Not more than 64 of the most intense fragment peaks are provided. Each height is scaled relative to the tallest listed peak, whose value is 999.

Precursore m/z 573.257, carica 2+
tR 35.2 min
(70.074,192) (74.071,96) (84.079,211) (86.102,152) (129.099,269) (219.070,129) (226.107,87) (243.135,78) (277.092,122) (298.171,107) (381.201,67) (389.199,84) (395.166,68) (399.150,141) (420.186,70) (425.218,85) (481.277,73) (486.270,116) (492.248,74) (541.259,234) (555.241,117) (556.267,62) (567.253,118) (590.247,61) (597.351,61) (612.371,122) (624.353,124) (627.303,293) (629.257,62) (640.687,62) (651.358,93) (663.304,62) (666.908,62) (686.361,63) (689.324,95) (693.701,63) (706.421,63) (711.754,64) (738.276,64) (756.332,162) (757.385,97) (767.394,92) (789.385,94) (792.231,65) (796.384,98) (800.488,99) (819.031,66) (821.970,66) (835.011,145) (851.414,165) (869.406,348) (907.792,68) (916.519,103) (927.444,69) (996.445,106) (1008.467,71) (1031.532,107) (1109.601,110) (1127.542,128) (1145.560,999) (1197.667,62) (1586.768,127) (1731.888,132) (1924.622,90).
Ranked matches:
* M(+15.99)ELEAMSRY (0.90)
Modifications: oxidation on M1
Theoretical neutral mass: 1144.4893 Da
Share of listed intensity explained: 14%
Bond coverage: 5 of 8
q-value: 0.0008
Protein: Dolichyl-diphosphooligosaccharide--protein glycosyltransferase subunit TMEM258 (TMEM258, P61165)
Residues whose order the peaks leave open: M1-E2, S7-Y9
Ion assignments:
  425.218 y3
  627.303 y5
  756.332 y6
  869.406 y7
  590.247 b5
  851.414 y7-H2O

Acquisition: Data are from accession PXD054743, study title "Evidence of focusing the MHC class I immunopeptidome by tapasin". The origin of the sample is Homo sapiens. The study asks whether the peptide-editing chaperone tapasin focuses the MHC class I peptide repertoire toward high-affinity ligands. MHC class I peptides were eluted from 721.220 cells engineered to express tapasin and one of three closely related allomorphs: HLA-B*44:02 (tapasin dependent), HLA-B*44:05 (tapasin independent) or HLA-B*44:05 W147A (tapasin dependent). The peptides of each line were fractionated into pools and analysed by mass spectrometry. Sample details: strain: LCL 721.220; material: B-lymphoblast cell line; genotype: HLA-B*44:02 with tapasin; extract: MHC class I immunoaffinity purified peptides, acid eluted; fraction: 7. The experiment did not involve protease digestion of the sample. Spectrometer: TripleTOF 5600.